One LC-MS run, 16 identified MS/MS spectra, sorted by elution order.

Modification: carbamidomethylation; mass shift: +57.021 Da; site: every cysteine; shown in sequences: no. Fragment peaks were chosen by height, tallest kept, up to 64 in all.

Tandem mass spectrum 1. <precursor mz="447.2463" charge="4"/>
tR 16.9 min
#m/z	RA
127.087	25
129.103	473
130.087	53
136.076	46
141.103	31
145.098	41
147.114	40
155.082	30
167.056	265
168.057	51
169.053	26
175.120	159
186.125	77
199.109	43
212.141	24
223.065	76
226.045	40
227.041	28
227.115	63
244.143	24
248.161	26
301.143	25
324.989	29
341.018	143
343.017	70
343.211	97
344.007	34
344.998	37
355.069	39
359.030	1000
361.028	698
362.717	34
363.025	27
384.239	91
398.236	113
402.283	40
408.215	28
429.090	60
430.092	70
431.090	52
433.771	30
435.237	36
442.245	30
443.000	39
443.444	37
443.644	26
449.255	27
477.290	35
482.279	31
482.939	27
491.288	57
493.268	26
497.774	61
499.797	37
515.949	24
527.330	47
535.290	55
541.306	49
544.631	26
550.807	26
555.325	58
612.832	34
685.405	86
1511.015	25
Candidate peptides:
  RSRPLNAVSQDGKETK - 90%
Modified residues: none
Chemical formula: C73H128N26O26
Cleavages seen: 7 of 15
Precursor neutral mass: 1784.956 Da
Order not fixed by the main ion series: R1-S2, R3-N6, V8-S9, Q10-D11, G12-E14
Fragment matches: [(147.114, "y1"), (248.161, "y2"), (244.143, "b2"), (362.717, "b6++"), (398.236, "b7++"), (491.288, "b9++"), (612.832, "b11++"), (129.103, "y1-H2O"), (130.087, "y1-NH3"), (227.115, "b2-NH3"), (482.279, "b9-H2O++")]

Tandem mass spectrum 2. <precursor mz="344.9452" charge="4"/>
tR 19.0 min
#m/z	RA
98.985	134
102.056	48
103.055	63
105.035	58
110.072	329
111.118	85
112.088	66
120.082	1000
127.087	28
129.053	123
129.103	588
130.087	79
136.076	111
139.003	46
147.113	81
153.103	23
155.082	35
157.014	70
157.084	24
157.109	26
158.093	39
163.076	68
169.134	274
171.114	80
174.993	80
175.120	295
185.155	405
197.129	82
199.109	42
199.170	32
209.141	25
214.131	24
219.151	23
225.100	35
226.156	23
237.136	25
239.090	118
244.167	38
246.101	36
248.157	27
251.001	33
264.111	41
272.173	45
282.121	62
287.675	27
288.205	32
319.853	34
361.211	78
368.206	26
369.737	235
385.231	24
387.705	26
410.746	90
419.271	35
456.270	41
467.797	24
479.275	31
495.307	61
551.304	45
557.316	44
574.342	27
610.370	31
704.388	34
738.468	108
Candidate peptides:
  FKGSHVFTAARR - 99%
Modified residues: none
Chemical formula: C62H97N21O15
Cleavages seen: 6 of 11
Protein match: Lupus La protein homolog (Ssb, P32067)
Taxon: Mus musculus
Precursor neutral mass: 1375.752 Da
Order not fixed by the main ion series: F1-K2, G3-S4, T8-R11
Fragment matches: [(175.120, "y1"), (574.342, "y5"), (287.675, "y5++"), (361.211, "y6++"), (410.746, "y7++"), (479.275, "y8++"), (319.853, "y8+++"), (551.304, "y10++"), (157.109, "y1-H2O"), (158.093, "y1-NH3"), (385.231, "y3-NH3"), (456.270, "y4-NH3"), (557.316, "y5-NH3"), (704.388, "y6-NH3"), (264.111, "internal GSH-H2O"), (282.121, "internal GSH"), (110.072, "H immonium"), (112.088, "R-NH3 immonium"), (120.082, "F immonium")]

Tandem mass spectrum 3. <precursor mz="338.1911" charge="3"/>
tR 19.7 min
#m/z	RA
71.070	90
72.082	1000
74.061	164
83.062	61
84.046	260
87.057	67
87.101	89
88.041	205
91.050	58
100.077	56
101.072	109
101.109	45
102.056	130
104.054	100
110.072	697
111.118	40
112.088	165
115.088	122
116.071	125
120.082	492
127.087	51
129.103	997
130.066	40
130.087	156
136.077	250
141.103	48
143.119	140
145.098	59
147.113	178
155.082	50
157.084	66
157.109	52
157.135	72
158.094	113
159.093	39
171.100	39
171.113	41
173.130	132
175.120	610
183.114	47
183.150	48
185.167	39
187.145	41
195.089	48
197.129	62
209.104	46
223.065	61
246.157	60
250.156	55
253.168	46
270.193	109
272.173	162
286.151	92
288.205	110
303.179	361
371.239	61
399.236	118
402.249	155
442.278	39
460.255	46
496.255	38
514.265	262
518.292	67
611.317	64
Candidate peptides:
  RLEDPVQR - 99%
Modified residues: none
Chemical formula: C42H73N15O14
Cleavages seen: 6 of 7
Precursor neutral mass: 1011.551 Da
Order not fixed by the main ion series: R1-L2
Fragment matches: [(175.120, "y1"), (303.179, "y2"), (402.249, "y3"), (250.156, "y4++"), (270.193, "b2"), (399.236, "b3"), (514.265, "b4"), (611.317, "b5"), (157.109, "y1-H2O"), (158.094, "y1-NH3"), (286.151, "y2-NH3"), (253.168, "b2-NH3"), (127.087, "b2-NH3++"), (496.255, "b4-H2O"), (371.239, "a3"), (72.082, "V immonium"), (84.046, "E-H2O immonium"), (88.041, "D immonium"), (101.072, "Q immonium"), (102.056, "E immonium"), (112.088, "R-NH3 immonium")]

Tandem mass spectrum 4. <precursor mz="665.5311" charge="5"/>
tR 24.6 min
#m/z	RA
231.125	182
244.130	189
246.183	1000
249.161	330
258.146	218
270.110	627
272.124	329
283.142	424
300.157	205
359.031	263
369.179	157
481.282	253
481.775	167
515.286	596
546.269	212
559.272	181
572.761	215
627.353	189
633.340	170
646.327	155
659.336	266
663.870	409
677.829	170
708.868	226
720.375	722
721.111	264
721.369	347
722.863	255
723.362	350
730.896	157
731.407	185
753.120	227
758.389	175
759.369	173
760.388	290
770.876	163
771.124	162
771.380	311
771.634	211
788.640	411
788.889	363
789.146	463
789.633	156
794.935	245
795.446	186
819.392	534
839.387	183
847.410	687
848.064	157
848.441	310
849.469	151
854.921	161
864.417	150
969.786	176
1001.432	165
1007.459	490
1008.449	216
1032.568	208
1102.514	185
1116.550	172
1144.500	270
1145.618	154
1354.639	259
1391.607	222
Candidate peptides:
  ATAAEVLKHQEETAHAPGQPLHCSTGSPGDVK - 90%
Modified residues: only the fixed ones
Chemical formula: C140H223N43O49S
Cleavages seen: 10 of 31
Precursor neutral mass: 3322.619 Da
Order not fixed by the main ion series: A1-A3, A4-A16, P17-Q19, P20-L21, G26-S27, P28-D30, V31-K32
Fragment matches: [(246.183, "y2"), (515.286, "y5"), (258.146, "y5++"), (659.336, "y7"), (760.388, "y8"), (847.410, "y9"), (1007.459, "y10"), (1144.500, "y11"), (572.761, "y11++"), (1354.639, "y13"), (677.829, "y13++"), (546.269, "y16+++"), (244.130, "b3"), (1032.568, "b10-NH3"), (270.110, "internal PGD"), (272.124, "internal AAE"), (283.142, "internal PGQ"), (300.157, "internal AEV"), (369.179, "internal PGDV")]

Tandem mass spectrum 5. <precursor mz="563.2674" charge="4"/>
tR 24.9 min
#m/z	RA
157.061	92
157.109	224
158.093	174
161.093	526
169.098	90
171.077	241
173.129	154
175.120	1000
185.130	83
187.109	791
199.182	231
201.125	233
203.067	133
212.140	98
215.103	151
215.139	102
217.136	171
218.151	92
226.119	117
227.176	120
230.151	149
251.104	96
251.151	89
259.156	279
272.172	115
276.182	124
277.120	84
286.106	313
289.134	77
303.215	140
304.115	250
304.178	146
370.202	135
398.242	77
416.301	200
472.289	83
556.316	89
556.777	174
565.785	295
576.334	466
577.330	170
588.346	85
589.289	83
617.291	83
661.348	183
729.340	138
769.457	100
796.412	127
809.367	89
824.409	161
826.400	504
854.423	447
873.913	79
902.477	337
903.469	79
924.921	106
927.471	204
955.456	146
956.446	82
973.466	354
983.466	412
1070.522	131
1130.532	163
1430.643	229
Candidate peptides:
  TSDVTSTKGNEFEDYCLKR - 99%
Modified residues: only the fixed ones
Chemical formula: C94H148N26O36S
Cleavages seen: 11 of 18
Protein match: Probable ATP-dependent RNA helicase DDX6 (Ddx6, P54823)
Taxon: Mus musculus
Precursor neutral mass: 2249.040 Da
Order not fixed by the main ion series: T1-D3, V4-T5, S6-K8, G9-E11
Fragment matches: [(175.120, "y1"), (303.215, "y2"), (416.301, "y3"), (576.334, "y4"), (370.202, "y5++"), (854.423, "y6"), (983.466, "y7"), (1130.532, "y8"), (1430.643, "y11"), (873.913, "y14++"), (304.115, "b3"), (157.109, "y1-H2O"), (158.093, "y1-NH3"), (171.077, "b2-H2O"), (286.106, "b3-H2O"), (973.466, "b10-H2O"), (161.093, "a2"), (173.129, "internal VT-CO"), (187.109, "internal DV-CO"), (201.125, "internal VT"), (203.067, "internal SD"), (212.140, "internal TK-H2O"), (215.103, "internal DV"), (230.151, "internal TK"), (277.120, "internal EF")]

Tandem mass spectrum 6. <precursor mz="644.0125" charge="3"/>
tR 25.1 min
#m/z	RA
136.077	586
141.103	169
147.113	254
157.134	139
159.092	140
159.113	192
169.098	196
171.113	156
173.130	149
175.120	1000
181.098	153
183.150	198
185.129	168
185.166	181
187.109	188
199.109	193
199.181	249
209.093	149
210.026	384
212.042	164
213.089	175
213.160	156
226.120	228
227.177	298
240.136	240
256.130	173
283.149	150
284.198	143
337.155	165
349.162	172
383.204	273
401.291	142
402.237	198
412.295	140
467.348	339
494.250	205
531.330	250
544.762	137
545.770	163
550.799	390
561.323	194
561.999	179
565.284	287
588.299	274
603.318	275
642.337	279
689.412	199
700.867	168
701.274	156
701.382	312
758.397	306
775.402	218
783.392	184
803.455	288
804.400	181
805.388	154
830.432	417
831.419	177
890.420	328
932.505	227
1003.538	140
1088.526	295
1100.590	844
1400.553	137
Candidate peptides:
  KSSVEGLEPAENKCLLR - 99%
Modified residues: only the fixed ones
Chemical formula: C81H140N24O28S
Cleavages seen: 11 of 16
Protein match: Signal recognition particle 14 kDa protein (Srp14, P16254)
Taxon: Mus musculus
Precursor neutral mass: 1929.016 Da
Order not fixed by the main ion series: K1-V4, E5-G6
Fragment matches: [(175.120, "y1"), (401.291, "y3"), (561.323, "y4"), (689.412, "y5"), (803.455, "y6"), (932.505, "y7"), (1003.538, "y8"), (1100.590, "y9"), (550.799, "y9++"), (402.237, "b4"), (588.299, "b6"), (701.382, "b7"), (830.432, "b8"), (199.109, "b2-NH3")]

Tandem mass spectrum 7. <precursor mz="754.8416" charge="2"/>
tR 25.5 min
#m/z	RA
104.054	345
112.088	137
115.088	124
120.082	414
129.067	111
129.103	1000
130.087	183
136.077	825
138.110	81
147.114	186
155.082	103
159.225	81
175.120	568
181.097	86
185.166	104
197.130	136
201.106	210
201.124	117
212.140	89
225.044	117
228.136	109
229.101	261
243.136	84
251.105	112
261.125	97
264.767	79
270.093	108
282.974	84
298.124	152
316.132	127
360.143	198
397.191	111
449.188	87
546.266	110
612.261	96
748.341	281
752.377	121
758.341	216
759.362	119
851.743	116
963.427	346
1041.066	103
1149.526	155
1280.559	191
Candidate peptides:
  MPMSVNTPMGSNSR - 90%
Modified residues: none
Chemical formula: C59H101N19O21S3
Cleavages seen: 5 of 13
Precursor neutral mass: 1507.669 Da
Order not fixed by the main ion series: M1-P2, S4-V5, N6-T7, P8-S13
Fragment matches: [(175.120, "y1"), (748.341, "y7"), (963.427, "y9"), (1149.526, "y11"), (1280.559, "y12"), (229.101, "b2"), (360.143, "b3"), (201.106, "a2"), (298.124, "internal PMS-H2O"), (316.132, "internal PMS"), (104.054, "M immonium"), (112.088, "R-NH3 immonium")]

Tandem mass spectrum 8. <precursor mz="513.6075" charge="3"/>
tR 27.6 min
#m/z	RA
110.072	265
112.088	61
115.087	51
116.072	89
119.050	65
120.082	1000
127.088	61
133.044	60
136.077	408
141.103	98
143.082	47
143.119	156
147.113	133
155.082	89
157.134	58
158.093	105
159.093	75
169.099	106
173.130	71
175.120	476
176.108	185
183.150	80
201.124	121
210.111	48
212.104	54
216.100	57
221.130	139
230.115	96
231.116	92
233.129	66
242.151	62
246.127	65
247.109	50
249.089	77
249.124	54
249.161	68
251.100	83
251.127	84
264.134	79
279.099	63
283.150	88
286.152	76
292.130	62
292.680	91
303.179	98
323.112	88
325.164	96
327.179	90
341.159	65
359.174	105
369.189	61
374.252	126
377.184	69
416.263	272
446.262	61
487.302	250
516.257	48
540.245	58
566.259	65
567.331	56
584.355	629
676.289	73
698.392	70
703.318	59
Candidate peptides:
  FTQYLSTNPALQR - 99%
Modified residues: none
Chemical formula: C69H107N19O21
Cleavages seen: 9 of 12
Precursor neutral mass: 1537.801 Da
Order not fixed by the main ion series: F1-T2, L5-T7
Fragment matches: [(175.120, "y1"), (303.179, "y2"), (416.263, "y3"), (487.302, "y4"), (584.355, "y5"), (292.680, "y5++"), (698.392, "y6"), (249.124, "b2"), (377.184, "b3"), (540.245, "b4"), (158.093, "y1-NH3"), (286.152, "y2-NH3"), (567.331, "y5-NH3"), (231.116, "b2-H2O"), (359.174, "b3-H2O"), (221.130, "a2"), (141.103, "internal PA-CO"), (169.099, "internal PA"), (173.130, "internal LS-CO"), (201.124, "internal LS"), (212.104, "internal NP"), (216.100, "internal TN"), (230.115, "internal TQ"), (242.151, "internal LQ"), (264.134, "internal QY-CO"), (292.130, "internal QY"), (112.088, "R-NH3 immonium"), (120.082, "F immonium"), (136.077, "Y immonium")]

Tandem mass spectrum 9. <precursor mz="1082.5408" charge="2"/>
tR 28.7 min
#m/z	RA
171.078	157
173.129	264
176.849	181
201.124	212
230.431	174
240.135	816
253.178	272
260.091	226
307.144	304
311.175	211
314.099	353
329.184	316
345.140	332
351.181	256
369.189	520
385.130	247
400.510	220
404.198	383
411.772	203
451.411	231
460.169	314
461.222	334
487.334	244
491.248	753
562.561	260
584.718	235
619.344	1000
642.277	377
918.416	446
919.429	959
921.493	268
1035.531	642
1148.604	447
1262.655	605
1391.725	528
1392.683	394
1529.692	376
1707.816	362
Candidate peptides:
  ISGAEDSIENIDTTVKENTK - 90%
Modified residues: none
Chemical formula: C89H150N24O38
Cleavages seen: 8 of 19
Precursor neutral mass: 2163.067 Da
Order not fixed by the main ion series: I1-S2, G3-A4, E5-I8, D12-V15, E17-K20
Fragment matches: [(491.248, "y4"), (619.344, "y5"), (1035.531, "y9"), (1148.604, "y10"), (1262.655, "y11"), (1391.725, "y12"), (201.124, "b2"), (329.184, "b4"), (240.135, "b3-H2O"), (311.175, "b4-H2O"), (642.277, "b7-H2O"), (173.129, "a2"), (345.140, "internal ENT")]

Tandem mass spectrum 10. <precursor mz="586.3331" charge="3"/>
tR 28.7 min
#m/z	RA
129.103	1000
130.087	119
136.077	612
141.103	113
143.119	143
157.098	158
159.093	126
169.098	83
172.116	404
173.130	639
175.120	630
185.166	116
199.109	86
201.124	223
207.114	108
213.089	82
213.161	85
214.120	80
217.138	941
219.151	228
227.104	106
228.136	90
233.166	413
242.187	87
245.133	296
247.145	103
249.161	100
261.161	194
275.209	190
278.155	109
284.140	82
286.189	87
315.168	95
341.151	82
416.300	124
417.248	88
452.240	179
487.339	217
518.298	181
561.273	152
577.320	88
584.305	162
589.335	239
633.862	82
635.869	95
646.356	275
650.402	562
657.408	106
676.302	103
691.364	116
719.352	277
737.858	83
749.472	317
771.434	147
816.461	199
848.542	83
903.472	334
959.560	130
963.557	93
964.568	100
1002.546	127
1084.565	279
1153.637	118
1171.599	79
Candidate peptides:
  MLVFLGHTNVEQIKK - 90%
Modified residues: none
Chemical formula: C80H133N21O21S
Cleavages seen: 5 of 14
Protein match: Complement C1r-A subcomponent (C1ra, Q8CG16)
Taxon: Mus musculus
Precursor neutral mass: 1755.977 Da
Order not fixed by the main ion series: M1-L2, V3-F4, G6-H7, T8-I13
Fragment matches: [(275.209, "y2"), (959.560, "y8"), (1153.637, "y10"), (577.320, "y10++"), (633.862, "y11++"), (245.133, "b2"), (129.103, "y1-H2O"), (130.087, "y1-NH3"), (217.138, "a2")]

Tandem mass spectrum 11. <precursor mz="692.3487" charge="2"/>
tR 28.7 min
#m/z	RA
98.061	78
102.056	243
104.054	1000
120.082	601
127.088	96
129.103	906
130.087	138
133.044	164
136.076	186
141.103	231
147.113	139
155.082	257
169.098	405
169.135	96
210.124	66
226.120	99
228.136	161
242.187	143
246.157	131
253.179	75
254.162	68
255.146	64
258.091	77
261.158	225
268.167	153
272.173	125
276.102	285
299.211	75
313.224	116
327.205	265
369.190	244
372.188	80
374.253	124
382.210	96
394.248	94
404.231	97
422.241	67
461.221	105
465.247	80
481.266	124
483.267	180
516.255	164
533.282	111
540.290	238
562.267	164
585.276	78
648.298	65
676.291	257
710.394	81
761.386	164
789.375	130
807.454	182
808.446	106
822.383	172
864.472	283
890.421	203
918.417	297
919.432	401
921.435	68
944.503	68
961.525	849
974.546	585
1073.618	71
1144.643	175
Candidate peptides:
  SGMFPGPGLGPNPR - 99%
Modified residues: none
Chemical formula: C61H94N18O17S
Cleavages seen: 8 of 13
Protein match: Decreased expression in renal and prostate cancer protein (Derpc, P0CG14)
Taxon: Mus musculus
Precursor neutral mass: 1382.683 Da
Order not fixed by the main ion series: S1-M3, G8-L9, P11-N12, P13-R14
Fragment matches: [(272.173, "y2"), (483.267, "y4"), (540.290, "y5"), (710.394, "y7"), (807.454, "y8"), (404.231, "y8++"), (864.472, "y9"), (961.525, "y10"), (481.266, "y10++"), (276.102, "b3"), (254.162, "y2-H2O"), (255.146, "y2-NH3"), (369.190, "y3-NH3"), (944.503, "y10-NH3"), (258.091, "b3-H2O"), (228.136, "internal GLG"), (268.167, "internal PGL"), (382.210, "internal LGPN"), (422.241, "internal PGPGL"), (104.054, "M immonium"), (120.082, "F immonium")]

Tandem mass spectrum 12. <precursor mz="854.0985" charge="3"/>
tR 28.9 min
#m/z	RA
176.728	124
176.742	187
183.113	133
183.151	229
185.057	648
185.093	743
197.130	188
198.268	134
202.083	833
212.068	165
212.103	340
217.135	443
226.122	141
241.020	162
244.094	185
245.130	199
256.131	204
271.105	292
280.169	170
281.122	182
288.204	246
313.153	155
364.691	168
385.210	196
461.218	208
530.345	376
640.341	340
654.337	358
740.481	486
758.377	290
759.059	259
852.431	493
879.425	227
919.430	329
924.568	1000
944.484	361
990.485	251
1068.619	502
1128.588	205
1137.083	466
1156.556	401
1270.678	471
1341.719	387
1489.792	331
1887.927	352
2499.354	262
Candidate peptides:
  NSSPSISPNTSFASDGSPSPLGGIKR - 90%
Modified residues: none
Chemical formula: C108H174N32O40
Cleavages seen: 8 of 25
Protein match: 5'-3' exoribonuclease 2 (Xrn2, Q9DBR1)
Taxon: Mus musculus
Precursor neutral mass: 2559.274 Da
Order not fixed by the main ion series: N1-S2, S3-S7, P8-F12, S14-D15, G16-S17, P18-S19, P20-L21, G22-R26
Fragment matches: [(530.345, "y5"), (740.481, "y7"), (924.568, "y9"), (1068.619, "y11"), (1270.678, "y13"), (1341.719, "y14"), (944.484, "y19++"), (202.083, "b2"), (185.057, "b2-NH3"), (271.105, "b3-H2O"), (313.153, "internal PNT"), (385.210, "internal SPSI")]

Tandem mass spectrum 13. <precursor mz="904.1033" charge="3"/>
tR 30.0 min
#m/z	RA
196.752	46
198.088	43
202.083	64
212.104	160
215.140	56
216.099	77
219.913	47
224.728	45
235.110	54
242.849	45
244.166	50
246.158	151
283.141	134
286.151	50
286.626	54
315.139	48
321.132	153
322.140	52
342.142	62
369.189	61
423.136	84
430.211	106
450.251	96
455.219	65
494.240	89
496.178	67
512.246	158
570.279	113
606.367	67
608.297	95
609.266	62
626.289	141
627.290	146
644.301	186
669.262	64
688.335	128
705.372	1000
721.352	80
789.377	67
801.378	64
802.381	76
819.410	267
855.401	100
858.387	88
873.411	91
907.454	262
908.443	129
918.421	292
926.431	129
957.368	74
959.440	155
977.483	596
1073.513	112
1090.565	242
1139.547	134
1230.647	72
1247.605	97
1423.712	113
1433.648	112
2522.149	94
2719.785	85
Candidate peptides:
  GTGSGGLNPNAFSQSSGTLASNPGTFQR - 90%
Modified residues: none
Chemical formula: C113H176N36O42
Cleavages seen: 10 of 27
Protein match: Decreased expression in renal and prostate cancer protein (Derpc, P0CG14)
Taxon: Mus musculus
Precursor neutral mass: 2709.288 Da
Order not fixed by the main ion series: G1-G3, S4-N8, P9-N10, S13-T18, A20-S21, P23-T25, F26-R28
Fragment matches: [(450.251, "y3"), (705.372, "y6"), (819.410, "y7"), (977.483, "y9"), (1090.565, "y10"), (216.099, "b3"), (644.301, "b8"), (855.401, "b10"), (926.431, "b11"), (1073.513, "b12"), (286.151, "y2-NH3"), (688.335, "y6-NH3"), (802.381, "y7-NH3"), (1230.647, "y12-H2O"), (198.088, "b3-H2O"), (342.142, "b5-H2O"), (512.246, "b7-H2O"), (626.289, "b8-H2O"), (202.083, "internal SN"), (212.104, "internal NP"), (215.140, "internal TL"), (235.110, "internal FS"), (283.141, "internal PNA"), (430.211, "internal PNAF")]

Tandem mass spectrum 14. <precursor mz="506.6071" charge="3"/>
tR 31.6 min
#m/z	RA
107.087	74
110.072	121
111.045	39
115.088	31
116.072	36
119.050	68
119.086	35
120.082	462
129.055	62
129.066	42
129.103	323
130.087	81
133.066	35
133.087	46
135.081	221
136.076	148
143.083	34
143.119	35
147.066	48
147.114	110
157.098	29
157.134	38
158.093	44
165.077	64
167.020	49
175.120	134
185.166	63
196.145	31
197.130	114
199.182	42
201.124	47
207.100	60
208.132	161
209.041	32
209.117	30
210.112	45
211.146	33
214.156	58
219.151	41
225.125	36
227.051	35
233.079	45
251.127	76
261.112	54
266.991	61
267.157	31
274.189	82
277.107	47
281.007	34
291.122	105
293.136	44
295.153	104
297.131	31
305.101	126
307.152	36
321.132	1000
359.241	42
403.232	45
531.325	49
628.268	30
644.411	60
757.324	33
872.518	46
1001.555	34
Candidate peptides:
  QLGSMEEVLKEVR - 90%
Modified residues: none
Chemical formula: C64H112N18O22S
Cleavages seen: 7 of 12
Protein match: Fibroleukin (Fgl2, P12804)
Taxon: Mus musculus
Precursor neutral mass: 1516.799 Da
Order not fixed by the main ion series: Q1-M5, E7-V8
Fragment matches: [(175.120, "y1"), (274.189, "y2"), (403.232, "y3"), (531.325, "y4"), (644.411, "y5"), (872.518, "y7"), (1001.555, "y8"), (158.093, "y1-NH3"), (225.125, "b2-NH3"), (757.324, "b7-H2O"), (214.156, "a2")]

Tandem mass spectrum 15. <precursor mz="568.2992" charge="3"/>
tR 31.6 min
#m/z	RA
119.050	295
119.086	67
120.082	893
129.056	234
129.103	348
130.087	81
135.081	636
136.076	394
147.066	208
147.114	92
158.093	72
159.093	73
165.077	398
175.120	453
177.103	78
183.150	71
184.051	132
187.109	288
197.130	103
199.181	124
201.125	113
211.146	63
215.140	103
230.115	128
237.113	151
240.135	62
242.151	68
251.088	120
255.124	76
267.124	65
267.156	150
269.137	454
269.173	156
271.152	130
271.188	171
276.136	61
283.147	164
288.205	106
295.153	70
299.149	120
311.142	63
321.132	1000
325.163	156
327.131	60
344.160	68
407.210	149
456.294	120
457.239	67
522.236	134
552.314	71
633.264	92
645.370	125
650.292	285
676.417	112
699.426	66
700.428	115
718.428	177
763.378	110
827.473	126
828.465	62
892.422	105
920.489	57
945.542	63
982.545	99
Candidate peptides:
  ILTQNIQEIQDTMR - 90%
Modified residues: none
Chemical formula: C71H123N21O25S
Cleavages seen: 6 of 13
Protein match: LINE-1 retrotransposable element ORF1 protein (C6EQK5)
Taxon: Mus musculus
Precursor neutral mass: 1701.876 Da
Order not fixed by the main ion series: I1-Q7, T12-M13
Fragment matches: [(175.120, "y1"), (407.210, "y3"), (522.236, "y4"), (650.292, "y5"), (763.378, "y6"), (892.422, "y7"), (158.093, "y1-NH3"), (633.264, "y5-NH3"), (552.314, "b5-H2O"), (199.181, "a2")]

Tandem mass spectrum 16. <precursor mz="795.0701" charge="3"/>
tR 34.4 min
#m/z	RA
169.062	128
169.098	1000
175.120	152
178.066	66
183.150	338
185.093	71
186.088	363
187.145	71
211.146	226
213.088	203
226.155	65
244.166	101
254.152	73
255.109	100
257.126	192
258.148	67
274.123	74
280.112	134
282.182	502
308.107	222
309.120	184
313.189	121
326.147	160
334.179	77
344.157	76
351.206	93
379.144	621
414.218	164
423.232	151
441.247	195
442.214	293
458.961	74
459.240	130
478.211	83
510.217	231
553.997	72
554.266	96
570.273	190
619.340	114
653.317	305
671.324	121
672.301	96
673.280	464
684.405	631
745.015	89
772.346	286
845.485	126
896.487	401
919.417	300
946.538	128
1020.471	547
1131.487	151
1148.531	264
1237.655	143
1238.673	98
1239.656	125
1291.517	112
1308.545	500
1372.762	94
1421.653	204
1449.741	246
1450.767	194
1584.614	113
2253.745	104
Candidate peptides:
  ANASICFAVPDPLMPDPSKQPK - 90%
Modified residues: only the fixed ones
Chemical formula: C105H167N27O32S2
Cleavages seen: 8 of 21
Protein match: Interferon-inducible double-stranded RNA-dependent protein kinase activator A (Prkra, Q9WTX2)
Taxon: Mus musculus
Precursor neutral mass: 2382.188 Da
Order not fixed by the main ion series: A1-N2, I5-V9, P10-D11, P12-M14, P15-D16, P17-Q20, P21-K22
Fragment matches: [(244.166, "y2"), (684.405, "y6"), (896.487, "y8"), (1237.655, "y11"), (619.340, "y11++"), (1449.741, "y13"), (186.088, "b2"), (257.126, "b3"), (344.157, "b4"), (226.155, "y2-H2O"), (169.062, "b2-NH3"), (326.147, "b4-H2O")]

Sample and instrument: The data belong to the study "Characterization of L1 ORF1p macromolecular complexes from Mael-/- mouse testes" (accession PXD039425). The origin of the sample is Mus musculus. Protein digestion was performed with trypsin. Note that the data were acquired on Q Exactive with HCD fragmentation.